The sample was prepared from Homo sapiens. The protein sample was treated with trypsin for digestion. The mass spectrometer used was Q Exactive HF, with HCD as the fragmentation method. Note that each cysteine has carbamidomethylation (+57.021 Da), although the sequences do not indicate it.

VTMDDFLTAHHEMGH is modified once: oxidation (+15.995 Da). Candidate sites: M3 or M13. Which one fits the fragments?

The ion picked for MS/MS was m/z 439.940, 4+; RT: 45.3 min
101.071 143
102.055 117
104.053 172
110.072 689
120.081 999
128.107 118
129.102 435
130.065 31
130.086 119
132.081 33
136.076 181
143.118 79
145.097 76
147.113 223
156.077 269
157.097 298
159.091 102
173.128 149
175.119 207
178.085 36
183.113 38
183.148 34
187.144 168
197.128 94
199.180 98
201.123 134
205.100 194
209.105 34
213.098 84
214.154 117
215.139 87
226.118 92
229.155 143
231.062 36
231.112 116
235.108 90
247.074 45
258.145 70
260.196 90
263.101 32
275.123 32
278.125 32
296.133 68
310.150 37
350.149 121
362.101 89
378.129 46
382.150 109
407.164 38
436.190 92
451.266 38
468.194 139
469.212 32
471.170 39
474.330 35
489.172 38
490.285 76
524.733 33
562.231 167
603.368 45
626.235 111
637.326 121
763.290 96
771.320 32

It is on M13, making the peptide VTMDDFLTAHHEM(ox)GH. M13 fits y(6)++ at 382.150, y(8)++ at 468.194 and y(5) at 626.235; the alternative, M3, fails to.

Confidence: high
Labelled peaks: y(1) 156.08, y(2) 213.10, y(4) 489.17, y(5) 626.24, y(6) 763.29, y(6)++ 382.15, y(8)++ 468.19, y(9)++ 524.73, b(2) 201.12, y(3)-CH4SO 296.13, y(4)-H2O 471.17, y(6)-CH4SO++ 350.15, b(2)-H2O 183.11, a(2) 173.13, int TAH 310.15, int MDD 362.10, int DDF 378.13, imm. E 102.06, imm. M 104.05, imm. H 110.07, imm. F 120.08